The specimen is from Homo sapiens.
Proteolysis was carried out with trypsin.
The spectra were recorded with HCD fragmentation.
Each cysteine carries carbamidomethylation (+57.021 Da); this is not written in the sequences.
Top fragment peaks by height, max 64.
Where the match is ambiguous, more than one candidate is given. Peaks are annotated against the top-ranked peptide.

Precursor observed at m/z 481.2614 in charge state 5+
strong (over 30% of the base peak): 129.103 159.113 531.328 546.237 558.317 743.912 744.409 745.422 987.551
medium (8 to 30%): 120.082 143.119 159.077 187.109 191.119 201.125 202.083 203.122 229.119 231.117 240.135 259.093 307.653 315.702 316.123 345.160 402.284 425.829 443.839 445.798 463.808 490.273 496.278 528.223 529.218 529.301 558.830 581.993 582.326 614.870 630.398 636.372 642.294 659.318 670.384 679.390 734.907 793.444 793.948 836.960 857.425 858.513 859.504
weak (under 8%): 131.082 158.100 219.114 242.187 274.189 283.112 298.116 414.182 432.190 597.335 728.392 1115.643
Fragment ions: y3 at 402.284 | y4 at 531.328 | y5 at 630.398 | y5^2 at 315.702 | y6 at 745.422 | y7 at 858.513 | y8 at 987.551 | y9 at 1115.643 | y10^2 at 614.870 | y11^2 at 679.390 | y12^2 at 743.912 | y12^3 at 496.278 | y13^2 at 793.444 | y13^3 at 529.301 | y14^2 at 836.960 | y15^3 at 581.993 | b2 at 231.117 | b3 at 345.160 | b4 at 432.190 | b5 at 546.237 | b6 at 659.318 | y1-H2O at 129.103 | y6-NH3 at 728.392 | y11-H2O^2 at 670.384 | y12-H2O^2 at 734.907 | b4-H2O at 414.182 | b5-H2O at 528.223 | b6-NH3 at 642.294 | a2 at 203.122 | internal AS-CO at 131.082 | internal AS at 159.077 | internal SV-CO at 159.113 | internal SV at 187.109 | internal VE-CO at 201.125 | internal NS at 202.083 | internal VE at 229.119 | internal LK at 242.187 | internal EE at 259.093 | y15^3 iso1 at 582.326 | y12^2 iso1 at 744.409 | y13^2 iso1 at 793.948
Suggested sequence: MVNSNLASVEELKEIDVEVRK
Probability: 0.99
Runners-up: nothing close
From protein: Pyruvate dehydrogenase E1 component subunit alpha, somatic form, mitochondrial (PDHA1, P08559)